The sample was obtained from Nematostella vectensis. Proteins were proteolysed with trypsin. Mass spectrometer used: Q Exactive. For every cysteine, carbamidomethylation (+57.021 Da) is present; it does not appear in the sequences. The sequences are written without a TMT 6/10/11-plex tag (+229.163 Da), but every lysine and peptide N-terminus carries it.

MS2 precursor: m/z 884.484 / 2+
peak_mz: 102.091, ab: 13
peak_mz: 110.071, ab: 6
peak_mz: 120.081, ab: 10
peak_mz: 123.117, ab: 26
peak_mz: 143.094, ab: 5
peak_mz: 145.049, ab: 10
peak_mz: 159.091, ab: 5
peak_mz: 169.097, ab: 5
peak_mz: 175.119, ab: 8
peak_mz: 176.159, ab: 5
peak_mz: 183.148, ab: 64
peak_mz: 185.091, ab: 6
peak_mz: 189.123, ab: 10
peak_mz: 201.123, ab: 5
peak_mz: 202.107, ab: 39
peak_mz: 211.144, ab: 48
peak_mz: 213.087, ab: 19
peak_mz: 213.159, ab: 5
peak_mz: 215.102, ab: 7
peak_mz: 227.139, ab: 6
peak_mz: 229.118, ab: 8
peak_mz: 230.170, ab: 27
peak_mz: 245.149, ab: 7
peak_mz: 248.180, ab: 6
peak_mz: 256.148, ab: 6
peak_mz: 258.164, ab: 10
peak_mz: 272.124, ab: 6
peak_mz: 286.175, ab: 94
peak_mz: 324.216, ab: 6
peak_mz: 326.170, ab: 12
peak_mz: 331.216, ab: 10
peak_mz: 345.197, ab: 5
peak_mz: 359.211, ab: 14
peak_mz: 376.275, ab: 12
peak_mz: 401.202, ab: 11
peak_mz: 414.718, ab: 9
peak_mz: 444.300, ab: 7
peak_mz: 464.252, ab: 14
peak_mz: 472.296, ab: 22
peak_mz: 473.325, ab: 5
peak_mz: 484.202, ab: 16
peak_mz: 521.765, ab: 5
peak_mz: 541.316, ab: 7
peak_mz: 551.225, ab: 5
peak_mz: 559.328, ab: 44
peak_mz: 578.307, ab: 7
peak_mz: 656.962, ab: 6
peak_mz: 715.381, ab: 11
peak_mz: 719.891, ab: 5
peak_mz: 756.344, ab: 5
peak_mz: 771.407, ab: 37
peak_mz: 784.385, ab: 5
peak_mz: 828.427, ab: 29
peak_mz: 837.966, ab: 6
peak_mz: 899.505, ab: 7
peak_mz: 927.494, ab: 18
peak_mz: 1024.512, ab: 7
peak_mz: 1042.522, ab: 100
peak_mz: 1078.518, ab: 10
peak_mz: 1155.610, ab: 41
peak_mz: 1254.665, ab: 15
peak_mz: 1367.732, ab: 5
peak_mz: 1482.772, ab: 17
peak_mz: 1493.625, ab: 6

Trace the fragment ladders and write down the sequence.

The precursor ion (m/z 884.484, charge 2+) has a neutral mass of 1766.953 Da.

y ladder from the C-terminus, baseline water + proton = 19.018:
y2 189.123: +170.105 = a gap that may be A + V, or G + L/I (this step gives no order)
y3 286.175: +97.052 = P
y4 401.202: +115.027 = D
Final y -> MH+: 1366.76 = a gap (residues unknown)

Stepping through the b ions from the N-terminus, beginning from a proton (1.007):
b1 359.211: +358.204 = E with the terminal +229.16
b2 472.296: +113.085 = L/I
b3 559.328: +87.032 = S
b5 771.407: +212.079 = a gap that may be D + P (this step gives no order)
b6 828.427: +57.020 = G
b7 927.494: +99.067 = V
b8 1042.522: +115.028 = D
b9 1155.610: +113.088 = L/I
b10 1254.665: +99.055 = V
b12 1482.772: +228.107 = a gap that may be D + L/I, or E + V, or M + P (this step gives no order)
MH+ minus water minus the last b ion: 267.18 = a gap (residues unknown)

Between the cleavages of b 1254.665 and y 401.202, by the precursor mass: 113.10 = L/I

Sequence with mass gaps: ELS<212.079>GVDLVLDP<170.105>. L stands for leucine or isoleucine, which have the same mass.

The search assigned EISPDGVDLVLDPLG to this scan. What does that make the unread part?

PD accounts for the 212.079 gap (calc. 212.080).
LG accounts for the 170.105 gap (calc. 170.106).
The whole peptide comes to 1766.950 Da, against 1766.953 measured.

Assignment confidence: 0.99
Peaks accounted for:
- 1042.522: b8
- 286.175: y3
- 183.148: PL-CO internal
- 211.144: PL internal
- 559.328: b3
- 1155.610: b9
- 771.407: b5
- 828.427: b6
- 230.170: cleaved tag
- 472.296: b2
- 213.087: PD internal
- 927.494: b7
- 1482.772: b12
- 484.202: PDGVD internal
- 1254.665: b10
- 359.211: b1
- 326.170: LDP internal
- 401.202: y4
- 189.123: y2
- 331.216: a1
- 229.118: DL internal
- 899.505: a7
- 215.102: VD internal
- 444.300: a2
- 1024.512: b8-H2O
- 541.316: b3-H2O
- 185.091: SP internal
- 272.124: DGV internal
- 201.123: IS internal
- 213.159: LV internal